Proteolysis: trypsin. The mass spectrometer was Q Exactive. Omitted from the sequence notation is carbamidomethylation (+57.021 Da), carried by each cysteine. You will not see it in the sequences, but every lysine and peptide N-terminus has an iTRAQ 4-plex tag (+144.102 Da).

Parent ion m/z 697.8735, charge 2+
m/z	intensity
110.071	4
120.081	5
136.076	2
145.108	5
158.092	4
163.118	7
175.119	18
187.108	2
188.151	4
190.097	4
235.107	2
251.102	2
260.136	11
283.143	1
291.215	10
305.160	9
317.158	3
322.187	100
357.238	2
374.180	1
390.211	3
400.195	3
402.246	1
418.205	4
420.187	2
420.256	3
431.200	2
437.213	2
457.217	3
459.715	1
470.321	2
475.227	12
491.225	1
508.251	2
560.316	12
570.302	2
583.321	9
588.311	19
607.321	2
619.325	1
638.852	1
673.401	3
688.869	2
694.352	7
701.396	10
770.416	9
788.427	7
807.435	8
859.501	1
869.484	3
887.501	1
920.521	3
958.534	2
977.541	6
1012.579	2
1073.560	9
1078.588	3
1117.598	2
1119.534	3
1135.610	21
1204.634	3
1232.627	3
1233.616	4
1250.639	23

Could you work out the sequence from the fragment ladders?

Taking the precursor at m/z 697.8735 with its charge of 2+, we get a neutral mass of 1393.732 Da.

Beginning at water plus a proton (19.018), read the y ions from the C-terminus:
y1 175.119: +156.101 = R
y2 322.187: +147.068 = F
y3 437.213: +115.026 = D
y4 508.251: +71.038 = A
y5 607.321: +99.070 = V
y6 694.352: +87.031 = S
y7 807.435: +113.083 = L/I
y8 920.521: +113.086 = L/I
y9 977.541: +57.020 = G
y10 1078.588: +101.047 = T
y11 1135.610: +57.022 = G
Mass difference, last y ion to MH+: 259.13 = a mass that would fit D, after taking off the terminal +144.10

Series: b; read from: N-terminus; start: a proton (1.007):
b1 260.136: +259.129 = a mass that would fit D, after taking off the terminal +144.10
b2 317.158: +57.022 = G
b3 418.205: +101.047 = T
b4 475.227: +57.022 = G
b5 588.311: +113.084 = L/I
b6 701.396: +113.085 = L/I
b7 788.427: +87.031 = S
b8 887.501: +99.074 = V
b9 958.534: +71.033 = A
b10 1073.560: +115.026 = D
Mass difference, last b ion to MH+ minus H2O: 303.17 = possibly F + R (order not shown)

Putting the steps together: [259.129 Da]GTGLLSVADFR. This is not a full sequence. Leu and Ile weigh the same, so both are written L.

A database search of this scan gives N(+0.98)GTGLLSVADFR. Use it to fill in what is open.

The gap of 259.129 is (+144.10)-N(+0.98), calculated 259.129.
Total: 1393.732 Da calculated, 1393.732 Da from the precursor.

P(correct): 0.99
Matched peaks:
175.119 → y1
322.187 → y2
437.213 → y3
508.251 → y4
607.321 → y5
694.352 → y6
807.435 → y7
920.521 → y8
977.541 → y9
1078.588 → y10
1135.610 → y11
260.136 → b1
317.158 → b2
418.205 → b3
475.227 → b4
588.311 → b5
701.396 → b6
788.427 → b7
887.501 → b8
958.534 → b9
1073.560 → b10
158.092 → y1-NH3
305.160 → y2-NH3
420.187 → y3-NH3
491.225 → y4-NH3
1117.598 → y11-H2O
400.195 → b3-H2O
457.217 → b4-H2O
570.302 → b5-H2O
770.416 → b7-H2O
869.484 → b8-H2O
390.211 → a3
560.316 → a5
673.401 → a6
859.501 → a8
688.869 → prec-H2O^2
187.108 → int(SV)
120.081 → imm. F
145.108 → intact tag